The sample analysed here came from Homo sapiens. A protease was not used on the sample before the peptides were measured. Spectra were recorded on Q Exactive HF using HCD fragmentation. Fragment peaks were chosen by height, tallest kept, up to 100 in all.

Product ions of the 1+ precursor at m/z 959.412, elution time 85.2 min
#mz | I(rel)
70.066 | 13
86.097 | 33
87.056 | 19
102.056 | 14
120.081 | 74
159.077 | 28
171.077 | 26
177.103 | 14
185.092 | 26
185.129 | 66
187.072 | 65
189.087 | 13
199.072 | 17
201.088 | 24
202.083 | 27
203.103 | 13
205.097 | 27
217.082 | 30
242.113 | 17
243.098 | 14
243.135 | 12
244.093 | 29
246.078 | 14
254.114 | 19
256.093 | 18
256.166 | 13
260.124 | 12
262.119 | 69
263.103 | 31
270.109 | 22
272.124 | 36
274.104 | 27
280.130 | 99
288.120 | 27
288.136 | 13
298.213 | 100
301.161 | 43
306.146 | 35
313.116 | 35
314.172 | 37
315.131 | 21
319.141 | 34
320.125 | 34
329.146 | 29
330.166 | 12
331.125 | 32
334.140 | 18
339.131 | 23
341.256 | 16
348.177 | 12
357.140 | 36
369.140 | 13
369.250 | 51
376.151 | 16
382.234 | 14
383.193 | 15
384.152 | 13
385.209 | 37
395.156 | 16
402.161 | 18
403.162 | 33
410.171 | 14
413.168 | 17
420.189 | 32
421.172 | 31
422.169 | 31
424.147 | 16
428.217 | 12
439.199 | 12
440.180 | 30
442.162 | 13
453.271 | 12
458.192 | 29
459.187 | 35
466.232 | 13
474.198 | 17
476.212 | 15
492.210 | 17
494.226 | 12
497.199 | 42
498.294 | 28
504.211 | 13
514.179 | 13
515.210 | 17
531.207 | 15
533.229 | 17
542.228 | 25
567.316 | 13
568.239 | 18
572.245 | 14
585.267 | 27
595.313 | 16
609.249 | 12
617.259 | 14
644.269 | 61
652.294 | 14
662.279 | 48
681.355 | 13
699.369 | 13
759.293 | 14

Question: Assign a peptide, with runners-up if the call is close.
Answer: GESTTGFNF
Confidence: almost certain, 99%
Not ruled out: none found

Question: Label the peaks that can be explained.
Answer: {"y2": 280.13, "immonium F": 120.08, "y2-H2O": 262.12, "b2": 187.07, "b7-H2O": 662.28, "b4-H2O": 357.14, "b5-H2O": 458.19, "a2": 159.08, "y5": 585.27, "b3": 274.10, "immonium N": 87.06, "y5-NH3": 568.24, "b6-H2O": 515.21, "immonium E": 102.06}

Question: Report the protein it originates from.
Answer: E3 SUMO-protein ligase RanBP2 (RANBP2, P49792), residues 2261 to 2269.

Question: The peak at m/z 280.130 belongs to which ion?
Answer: For m/z 280.130, the assignment is y2: the last 2 residues (NF), charge 1+.